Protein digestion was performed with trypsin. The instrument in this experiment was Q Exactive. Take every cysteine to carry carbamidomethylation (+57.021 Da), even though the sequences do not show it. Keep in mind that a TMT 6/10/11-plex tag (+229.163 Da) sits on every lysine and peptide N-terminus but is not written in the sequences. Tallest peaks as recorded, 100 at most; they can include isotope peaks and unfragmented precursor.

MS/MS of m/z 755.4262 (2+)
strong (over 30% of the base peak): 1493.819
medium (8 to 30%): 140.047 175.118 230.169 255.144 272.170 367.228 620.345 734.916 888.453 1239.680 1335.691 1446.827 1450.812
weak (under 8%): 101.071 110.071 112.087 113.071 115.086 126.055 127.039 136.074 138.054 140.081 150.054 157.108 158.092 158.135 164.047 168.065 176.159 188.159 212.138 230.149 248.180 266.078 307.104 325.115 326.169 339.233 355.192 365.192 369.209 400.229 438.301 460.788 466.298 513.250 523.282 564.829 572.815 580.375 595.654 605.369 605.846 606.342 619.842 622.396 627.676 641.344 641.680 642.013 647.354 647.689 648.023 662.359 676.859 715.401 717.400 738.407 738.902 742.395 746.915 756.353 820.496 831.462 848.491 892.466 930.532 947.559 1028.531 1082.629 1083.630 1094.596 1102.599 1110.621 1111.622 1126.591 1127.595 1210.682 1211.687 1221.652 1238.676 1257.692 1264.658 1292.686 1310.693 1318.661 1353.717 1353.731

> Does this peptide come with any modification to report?
None.

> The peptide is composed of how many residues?
10 residues.

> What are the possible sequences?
{"HVRPEVYQPR": "very strong, 99%"}

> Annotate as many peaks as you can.
  230.169 whole tag
  255.144 y2-NH3
  367.228 b1
  272.170 y2
  175.118 y1
  888.453 y7
  662.359 y5
  746.915 precursor-NH3++
  112.087 immonium R-NH3
  466.298 b2
  848.491 b5
  622.396 b3
  1111.622 b7 isotope
  1110.621 b7
  619.842 b8++
  605.369 b3-NH3
  831.462 b5-NH3
  136.074 immonium Y
  158.092 y1-NH3
  339.233 a1
  101.071 immonium Q
  820.496 a5
  1238.676 b8
  1083.630 a7 isotope
  1082.629 a7
  930.532 b6-NH3
  1210.682 a8
  947.559 b6
  326.169 internal-PEV
  1221.652 b8-NH3
  438.301 a2
  157.108 y1-H2O
  400.229 y3
  1126.591 y9-NH3
  110.071 immonium H

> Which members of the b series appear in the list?
b1, b2, b3, b5, b6, b7 and b8.

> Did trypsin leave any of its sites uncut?
No, none.